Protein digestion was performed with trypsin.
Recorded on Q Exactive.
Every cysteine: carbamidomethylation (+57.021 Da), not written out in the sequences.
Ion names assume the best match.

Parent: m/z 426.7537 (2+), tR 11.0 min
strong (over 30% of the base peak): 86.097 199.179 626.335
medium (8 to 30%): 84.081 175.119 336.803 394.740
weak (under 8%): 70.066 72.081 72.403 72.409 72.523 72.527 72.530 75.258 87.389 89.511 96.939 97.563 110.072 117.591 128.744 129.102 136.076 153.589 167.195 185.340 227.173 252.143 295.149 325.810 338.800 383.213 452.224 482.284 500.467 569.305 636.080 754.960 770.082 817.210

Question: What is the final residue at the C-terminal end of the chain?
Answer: R = arginine.

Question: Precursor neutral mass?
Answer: From (m/z − 1.00728) × 2 we get 851.493 Da.

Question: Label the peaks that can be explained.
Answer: 175.119 -> y(1) +R | 383.213 -> y(3) +AH | 482.284 -> y(4) +V | 569.305 -> y(5) +S | 626.335 -> y(6) +G | 227.173 -> b(2) +LI | 295.149 -> y(2)-NH3 | 199.179 -> a(2) | 72.081 -> immonium V | 86.097 -> immonium L/I | 110.072 -> immonium H

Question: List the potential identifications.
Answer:
- LIGSVAHR (prob. 0.99)